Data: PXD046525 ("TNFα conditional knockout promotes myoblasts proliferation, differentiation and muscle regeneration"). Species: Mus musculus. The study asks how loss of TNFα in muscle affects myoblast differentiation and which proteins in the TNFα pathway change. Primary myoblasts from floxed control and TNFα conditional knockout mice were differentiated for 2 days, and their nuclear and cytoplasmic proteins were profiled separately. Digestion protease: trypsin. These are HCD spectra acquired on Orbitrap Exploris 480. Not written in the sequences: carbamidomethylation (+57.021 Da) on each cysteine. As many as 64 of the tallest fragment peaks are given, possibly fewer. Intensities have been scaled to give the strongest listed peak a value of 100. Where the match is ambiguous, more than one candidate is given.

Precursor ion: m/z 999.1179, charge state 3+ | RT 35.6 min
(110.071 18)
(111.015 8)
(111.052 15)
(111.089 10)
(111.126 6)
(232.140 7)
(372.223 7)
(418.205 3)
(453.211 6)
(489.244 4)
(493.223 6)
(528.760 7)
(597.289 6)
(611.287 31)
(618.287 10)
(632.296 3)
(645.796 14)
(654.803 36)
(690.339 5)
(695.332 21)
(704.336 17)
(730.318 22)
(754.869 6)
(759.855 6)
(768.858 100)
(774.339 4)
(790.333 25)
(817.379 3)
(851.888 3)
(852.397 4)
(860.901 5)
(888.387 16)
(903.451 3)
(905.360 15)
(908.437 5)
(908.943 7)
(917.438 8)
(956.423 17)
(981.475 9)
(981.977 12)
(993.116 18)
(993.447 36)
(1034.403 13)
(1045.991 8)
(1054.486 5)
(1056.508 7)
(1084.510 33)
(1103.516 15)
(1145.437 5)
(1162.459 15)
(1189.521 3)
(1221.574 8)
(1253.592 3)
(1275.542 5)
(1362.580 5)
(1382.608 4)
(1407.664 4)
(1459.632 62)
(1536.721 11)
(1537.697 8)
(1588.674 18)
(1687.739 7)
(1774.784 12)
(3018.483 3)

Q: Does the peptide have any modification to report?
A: Yes - deamidation on N19.

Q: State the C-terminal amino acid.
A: Arginine, symbol R.

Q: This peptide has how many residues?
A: It has 27 residues.

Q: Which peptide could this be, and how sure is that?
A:
1) FPDREENPVHSVEPSIQEN(deam)GDEAGEGR [almost certain]

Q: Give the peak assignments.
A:
- y2, 232.14
- y4, 418.21
- y5, 489.24
- y6, 618.29
- y8, 790.33
- y9, 905.36
- y10, 1034.40
- y11, 1162.46
- y12, 1275.54
- y13, 1362.58
- y14, 1459.63
- y14^2, 730.32
- y15, 1588.67
- y16, 1687.74
- y17, 1774.78
- y18^2, 956.42
- y20^2, 1054.49
- b6, 774.34
- b7, 888.39
- b8^2, 493.22
- b9, 1084.51
- b10, 1221.57
- b10^2, 611.29
- b11^2, 654.80
- b12, 1407.66
- b12^2, 704.34
- b13, 1536.72
- b13^2, 768.86
- b14^2, 817.38
- b15^2, 860.90
- b16^2, 917.44
- b17^2, 981.48
- b18^2, 1045.99
- b19^2, 1103.52
- b21^2, 1189.52
- b25^2, 1382.61
- y11-17, 1145.44
- b11-18^2, 645.80
- b12-18^2, 695.33
- b13-18^2, 759.86
- b15-18^2, 851.89
- b15-17^2, 852.40
- b16-18^2, 908.44
- b16-17^2, 908.94
- a9, 1056.51
- parent-18^3, 993.12
- parent-17^3, 993.45
- HSVE internal, 453.21
- Imm-H, 110.07
- b17^2 13C, 981.98

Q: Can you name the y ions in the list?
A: y2, y4, y5, y6, y8, y9, y10, y11, y12, y13, y14, y15, y16, y17, y18 and y20.

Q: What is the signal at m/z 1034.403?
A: m/z 1034.403 represents y10, namely the last 10 residues (ENGDEAGEGR), charge 1+.